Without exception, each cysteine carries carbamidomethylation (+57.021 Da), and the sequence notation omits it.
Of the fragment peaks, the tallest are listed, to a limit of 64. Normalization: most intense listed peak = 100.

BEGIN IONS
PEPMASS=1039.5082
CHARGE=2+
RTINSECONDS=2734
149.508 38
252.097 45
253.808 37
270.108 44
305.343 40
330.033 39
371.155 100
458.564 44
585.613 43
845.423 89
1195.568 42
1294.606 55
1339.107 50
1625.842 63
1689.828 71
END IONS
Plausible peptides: {"(ac)-ASSTPANIVSDSELM(ox)KNQK": "60%"}
Annotated peaks: b4-H2O (371.155); y15++ (845.423); b16 (1689.828); y15-CH4SO (1625.842); y11 (1294.606); b3-H2O (270.108); y10 (1195.568)

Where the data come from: Biological source: Aspergillus brasiliensis CBS 101740. The sample: strain: CBS 101740; material: conidia; treatment: untreated control; dose: 0 J/cm2. The peptides come from proteins digested with trypsin. The instrument used was Q Exactive HF.